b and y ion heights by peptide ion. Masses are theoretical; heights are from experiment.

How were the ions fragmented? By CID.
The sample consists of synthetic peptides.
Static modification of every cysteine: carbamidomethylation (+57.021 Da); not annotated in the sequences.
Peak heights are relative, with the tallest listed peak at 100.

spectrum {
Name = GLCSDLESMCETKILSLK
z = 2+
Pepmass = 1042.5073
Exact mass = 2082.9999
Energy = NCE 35
[331.14] 3 = b3; [347.23] 12 = y3
[418.18] 1 = b4; [460.31] 15 = y4
[533.20] 7 = b5; [546.31] 2 = y9^2
[573.40] 13 = y5; [646.29] 10 = b6
[655.35] 7 = y11^2; [701.49] 11 = y6
[719.87] 5 = y12^2; [756.31] 4 = b13^2
[775.33] 16 = b7; [776.41] 25 = y13^2
[802.54] 19 = y7; [812.85] 4 = b14^2
[833.92] 10 = y14^2; [862.36] 6 = b8
[869.40] 4 = b15^2; [877.44] 16 = y15^2
[912.91] 5 = b16^2; [931.58] 15 = y8
[957.45] 54 = y16^2; [969.45] 10 = b17^2
[993.40] 11 = b9; [1014.00] 17 = y17^2
[1091.61] 47 = y9; [1153.43] 5 = b10
[1222.65] 34 = y10; [1282.47] 6 = b11
[1309.69] 100 = y11; [1383.52] 5 = b12
[1438.73] 54 = y12; [1511.62] 8 = b13
[1551.81] 25 = y13; [1624.70] 33 = b14
[1666.84] 8 = y14; [1737.79] 28 = b15
[1753.87] 12 = y15; [1824.82] 9 = b16
[1913.90] 2 = y16; [1937.90] 7 = b17
}

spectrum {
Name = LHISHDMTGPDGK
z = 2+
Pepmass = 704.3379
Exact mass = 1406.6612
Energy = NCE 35
[204.13] 4 = y2; [251.15] 46 = b2
[319.16] 1 = y3; [352.18] 1 = b6^2
[353.17] 1 = y7^2; [364.23] 38 = b3
[416.21] 6 = y4; [451.27] 6 = b4
[468.22] 1 = b8^2; [473.24] 16 = y5
[479.21] 4 = y9^2; [496.73] 1 = b9^2
[522.72] 2 = y10^2; [545.26] 1 = b10^2
[574.28] 14 = y6; [579.27] 15 = y11^2
[588.33] 6 = b5; [602.77] 5 = b11^2
[631.29] 4 = b12^2; [647.80] 45 = y12^2
[703.35] 1 = b6; [705.32] 1 = y7
[820.35] 23 = y8; [834.39] 11 = b7
[935.44] 12 = b8; [957.41] 30 = y9
[992.46] 9 = b9; [1044.44] 100 = y10
[1089.51] 1 = b10; [1157.53] 90 = y11
[1204.54] 35 = b11; [1261.56] 3 = b12
[1294.58] 1 = y12
}

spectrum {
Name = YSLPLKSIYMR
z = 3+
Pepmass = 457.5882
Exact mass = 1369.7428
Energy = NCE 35
[175.12] 2 = y1; [235.12] 7 = y3^2
[251.10] 18 = b2; [291.66] 1 = y4^2
[306.16] 4 = y2; [335.17] 2 = y5^2
[351.71] 2 = b6^2; [364.19] 3 = b3
[395.23] 3 = b7^2; [399.22] 3 = y6^2
[451.77] 27 = b8^2; [461.24] 1 = b4
[469.22] 32 = y3; [504.29] 100 = y8^2
[533.30] 1 = b9^2; [560.83] 75 = y9^2
[574.32] 3 = b5; [582.31] 4 = y4
[604.35] 68 = y10^2; [669.34] 8 = y5
[702.42] 16 = b6; [789.45] 4 = b7
[797.43] 1 = y6; [902.53] 2 = b8
[910.52] 1 = y7; [1007.57] 1 = y8
[1065.60] 1 = b9
}

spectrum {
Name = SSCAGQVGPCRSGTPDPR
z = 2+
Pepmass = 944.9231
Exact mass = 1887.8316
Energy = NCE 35
[272.17] 16 = y2; [335.10] 1 = b3
[387.20] 1 = y3; [463.16] 1 = b5
[484.25] 1 = y4; [523.25] 1 = y9^2
[585.30] 1 = y5; [591.22] 1 = b6
[600.28] 1 = y11^2; [624.27] 1 = b12^2
[642.32] 1 = y6; [652.78] 1 = b13^2
[690.29] 1 = b7; [703.30] 1 = b14^2
[713.85] 1 = y13^2; [729.35] 1 = y7
[742.36] 1 = y14^2; [747.31] 1 = b8
[751.83] 1 = b15^2; [777.88] 1 = y15^2
[844.36] 1 = b9; [857.87] 1 = b17^2
[857.89] 1 = y16^2; [885.45] 1 = y8
[901.41] 3 = y17^2; [1045.48] 1 = y9
[1142.54] 1 = y10; [1160.49] 1 = b11
[1199.56] 1 = y11; [1247.53] 1 = b12
[1304.55] 1 = b13; [1405.59] 1 = b14
[1426.69] 1 = y13; [1617.67] 100 = b16
[1714.73] 1 = b17; [1714.77] 1 = y16
}

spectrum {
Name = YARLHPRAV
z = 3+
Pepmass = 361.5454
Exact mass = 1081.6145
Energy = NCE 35
[118.09] 1 = y1; [189.12] 1 = y2
[196.11] 1 = b3^2; [221.64] 31 = y4^2
[235.11] 1 = b2; [290.17] 2 = y5^2
[321.18] 77 = b5^2; [345.22] 4 = y3
[346.71] 5 = y6^2; [369.71] 1 = b6^2
[391.21] 2 = b3; [424.76] 8 = y7^2
[442.28] 100 = y4; [447.76] 1 = b7^2
[460.28] 41 = y8^2; [504.29] 2 = b4
[579.34] 1 = y5; [641.35] 13 = b5
[692.42] 1 = y6; [738.40] 1 = b6
}

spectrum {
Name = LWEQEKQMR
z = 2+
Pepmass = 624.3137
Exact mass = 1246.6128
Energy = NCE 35
[175.12] 1 = y1; [281.66] 1 = y4^2
[300.17] 33 = b2; [306.16] 15 = y2
[346.18] 1 = y5^2; [410.21] 4 = y6^2
[429.21] 9 = b3; [434.22] 31 = y3
[474.73] 43 = y7^2; [537.26] 3 = b8^2
[557.27] 6 = b4; [562.31] 46 = y4
[567.77] 100 = y8^2; [686.31] 14 = b5
[691.36] 34 = y5; [814.41] 3 = b6
[819.41] 60 = y6; [942.47] 8 = b7
[948.46] 96 = y7; [1073.51] 8 = b8
[1134.54] 3 = y8
}

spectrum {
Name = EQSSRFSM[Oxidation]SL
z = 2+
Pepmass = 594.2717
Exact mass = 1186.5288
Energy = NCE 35
[219.13] 100 = y2; [258.11] 15 = b2
[345.14] 4 = b3; [366.17] 39 = y3
[368.17] 2 = b6^2; [411.69] 1 = b7^2
[422.21] 1 = y7^2; [432.17] 3 = b4
[453.20] 51 = y4; [465.72] 24 = y8^2
[485.21] 31 = b8^2; [528.72] 57 = b9^2
[588.27] 12 = b5; [600.27] 29 = y5
[735.34] 19 = b6; [756.37] 28 = y6
[822.37] 12 = b7; [843.40] 30 = y7
[930.43] 88 = y8; [969.41] 32 = b8
[1056.44] 3 = b9; [1058.49] 1 = y9
}

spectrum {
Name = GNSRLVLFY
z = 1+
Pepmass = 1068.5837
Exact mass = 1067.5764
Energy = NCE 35
[329.15] 2 = y2; [415.20] 19 = b4
[442.23] 1 = y3; [528.29] 10 = b5
[541.30] 1 = y4; [627.36] 22 = b6
[654.39] 1 = y5; [740.44] 40 = b7
[810.49] 8 = y6; [887.51] 100 = b8
[897.52] 14 = y7; [1011.56] 1 = y8
}

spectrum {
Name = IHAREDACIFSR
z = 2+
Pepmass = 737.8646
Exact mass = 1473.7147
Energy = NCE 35
[251.15] 12 = b2; [262.15] 3 = y2
[322.19] 4 = b3; [361.68] 1 = b6^2
[377.19] 1 = y6^2; [409.22] 6 = y3
[477.22] 9 = b8^2; [478.29] 11 = b4
[499.22] 1 = y8^2; [522.30] 4 = y4
[533.76] 7 = b9^2; [577.27] 4 = y9^2
[607.29] 9 = b10^2; [607.33] 9 = b5
[612.79] 14 = y10^2; [650.81] 10 = b11^2
[681.32] 13 = y11^2; [682.33] 6 = y5
[722.36] 100 = b6; [753.37] 96 = y6
[793.40] 5 = b7; [868.40] 13 = y7
[953.43] 8 = b8; [997.44] 15 = y8
[1066.51] 15 = b9; [1153.54] 1 = y9
[1213.58] 10 = b10; [1224.58] 1 = y10
[1300.61] 7 = b11
}

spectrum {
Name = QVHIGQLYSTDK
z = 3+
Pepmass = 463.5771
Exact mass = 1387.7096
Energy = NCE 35
[147.11] 1 = y1; [182.10] 1 = y3^2
[183.10] 3 = b3^2; [228.13] 1 = b2
[239.64] 1 = b4^2; [262.14] 2 = y2
[268.15] 3 = b5^2; [307.15] 19 = y5^2
[332.18] 16 = b6^2; [363.69] 20 = y6^2
[365.19] 4 = b3; [388.72] 23 = b7^2
[450.22] 69 = y4; [456.23] 10 = y8^2
[470.26] 1 = b8^2; [478.28] 2 = b4
[512.77] 11 = y9^2; [513.77] 4 = b9^2
[535.30] 7 = b5; [564.30] 2 = b10^2
[581.30] 14 = y10^2; [613.28] 100 = y5
[621.81] 5 = b11^2; [630.83] 3 = y11^2
[663.36] 17 = b6; [726.37] 25 = y6
[776.44] 16 = b7; [854.43] 2 = y7
[911.45] 3 = y8; [939.50] 1 = b8
[1024.53] 1 = y9
}

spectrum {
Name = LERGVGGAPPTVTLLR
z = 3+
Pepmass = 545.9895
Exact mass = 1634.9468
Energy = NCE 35
[175.12] 1 = y1; [200.12] 1 = b3^2
[201.15] 1 = y3^2; [228.63] 1 = b4^2
[243.13] 1 = b2; [278.17] 1 = b5^2
[288.20] 1 = y2; [301.21] 1 = y5^2
[306.68] 1 = b6^2; [335.19] 1 = b7^2
[351.73] 1 = y6^2; [370.71] 5 = b8^2
[399.24] 1 = b3; [400.26] 1 = y7^2
[401.29] 1 = y3; [419.23] 14 = b9^2
[448.78] 100 = y8^2; [456.26] 1 = b4
[467.76] 3 = b10^2; [484.30] 2 = y9^2
[502.33] 4 = y4; [518.28] 8 = b11^2
[555.32] 1 = b5; [567.82] 4 = b12^2
[601.40] 2 = y5; [612.35] 1 = b6
[618.34] 2 = b13^2; [619.37] 1 = y13^2
[669.37] 1 = b7; [674.88] 2 = b14^2
[697.42] 1 = y14^2; [702.45] 2 = y6
[731.42] 2 = b15^2; [740.40] 53 = b8
[799.50] 12 = y7; [837.46] 1 = b9
[896.56] 5 = y8; [934.51] 1 = b10
[967.59] 1 = y9; [1035.56] 1 = b11
}

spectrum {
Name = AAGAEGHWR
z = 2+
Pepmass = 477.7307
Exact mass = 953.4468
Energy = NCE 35
[143.08] 2 = b2; [175.12] 5 = y1
[200.10] 7 = b3; [271.14] 5 = b4
[278.14] 1 = y4^2; [342.66] 4 = y5^2
[361.20] 21 = y2; [378.18] 16 = y6^2
[400.18] 28 = b5; [406.69] 100 = y7^2
[442.21] 34 = y8^2; [457.20] 3 = b6
[498.26] 8 = y3; [555.28] 34 = y4
[594.26] 16 = b7; [684.32] 33 = y5
[755.36] 15 = y6; [780.34] 6 = b8
[812.38] 22 = y7; [883.42] 1 = y8
}

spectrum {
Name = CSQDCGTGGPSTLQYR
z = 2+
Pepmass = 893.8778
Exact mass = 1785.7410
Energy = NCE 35
[338.18] 25 = y2; [376.13] 6 = b3
[461.24] 1 = y8^2; [466.24] 43 = y3
[491.16] 18 = b4; [540.28] 1 = y10^2
[579.32] 49 = y4; [648.80] 4 = y12^2
[651.19] 14 = b5; [680.37] 27 = y5
[706.32] 3 = y13^2; [708.21] 7 = b6
[767.40] 6 = y6; [770.35] 24 = y14^2
[809.26] 22 = b7; [813.86] 8 = y15^2
[864.46] 72 = y7; [866.28] 25 = b8
[921.48] 60 = y8; [923.30] 20 = b9
[978.50] 100 = y9; [1020.35] 2 = b10
[1079.55] 21 = y10; [1107.38] 7 = b11
[1136.57] 48 = y11; [1208.43] 9 = b12
[1296.60] 37 = y12; [1321.51] 15 = b13
[1411.63] 25 = y13; [1449.57] 15 = b14
[1539.69] 3 = y14; [1612.64] 11 = b15
[1626.72] 1 = y15
}

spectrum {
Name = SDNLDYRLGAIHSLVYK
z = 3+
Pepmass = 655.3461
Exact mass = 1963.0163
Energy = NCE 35
[203.07] 3 = b2; [305.18] 1 = y5^2
[310.18] 8 = y2; [317.11] 7 = b3
[373.71] 19 = y6^2; [409.24] 3 = y3
[430.19] 9 = b4; [430.26] 9 = y7^2
[432.70] 1 = b7^2; [465.77] 3 = y8^2
[489.24] 1 = b8^2; [494.28] 6 = y9^2
[517.75] 2 = b9^2; [522.33] 4 = y4
[545.22] 9 = b5; [553.27] 8 = b10^2
[609.36] 22 = y5; [628.88] 12 = y11^2
[678.34] 17 = b12^2; [708.28] 1 = b6
[710.41] 67 = y12^2; [721.85] 6 = b13^2
[746.42] 32 = y6; [767.92] 100 = y13^2
[778.40] 5 = b14^2; [824.46] 37 = y14^2
[827.93] 26 = b15^2; [859.50] 6 = y7
[864.38] 2 = b7; [881.49] 66 = y15^2
[909.46] 24 = b16^2; [930.54] 5 = y8
[939.00] 7 = y16^2; [977.47] 2 = b8
[987.56] 5 = y9; [1034.49] 2 = b9
[1100.65] 1 = y10; [1105.53] 9 = b10
[1218.61] 7 = b11; [1355.67] 1 = b12
[1442.70] 1 = b13; [1555.79] 1 = b14
}